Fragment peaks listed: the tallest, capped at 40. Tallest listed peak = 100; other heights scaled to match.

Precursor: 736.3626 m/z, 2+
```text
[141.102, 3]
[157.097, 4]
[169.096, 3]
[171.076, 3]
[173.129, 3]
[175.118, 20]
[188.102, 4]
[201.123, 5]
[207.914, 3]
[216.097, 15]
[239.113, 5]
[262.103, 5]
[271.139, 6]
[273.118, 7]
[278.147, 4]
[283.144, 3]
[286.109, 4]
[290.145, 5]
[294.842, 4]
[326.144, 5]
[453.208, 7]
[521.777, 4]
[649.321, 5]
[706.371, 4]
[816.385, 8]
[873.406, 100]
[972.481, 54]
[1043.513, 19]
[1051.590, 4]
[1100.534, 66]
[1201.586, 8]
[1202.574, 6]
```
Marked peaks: 175.118 y1 +R; 290.145 y2 +D; 453.208 y3 +Y; 816.385 y6 +SYI; 873.406 y7 +G; 972.481 y8 +V; 1043.513 y9 +A; 1100.534 y10 +G; 1201.586 y11 +T; 157.097 b2 +GV; 271.139 b3 +N; 273.118 y2-NH3; 188.102 internal NT-CO; 216.097 internal NT
Likeliest peptide: GVNTGAVGSYIYDR
Chance of being right: 99%
Other possibilities: -
Modified residues: none
Mass error: +0.2 ppm
Matched intensity: 81%
Backbone bonds with an ion: 10 of 13
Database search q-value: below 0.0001
Species: Homo sapiens
Neutral mass: 1470.711 Da
Stretches of unproven order: G1-V2, S9-I11

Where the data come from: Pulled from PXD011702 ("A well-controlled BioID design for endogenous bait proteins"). The origin of the sample is Homo sapiens. Protease: trypsin. Instrument: Q Exactive. Note that fragments of known charge are reported as if singly charged.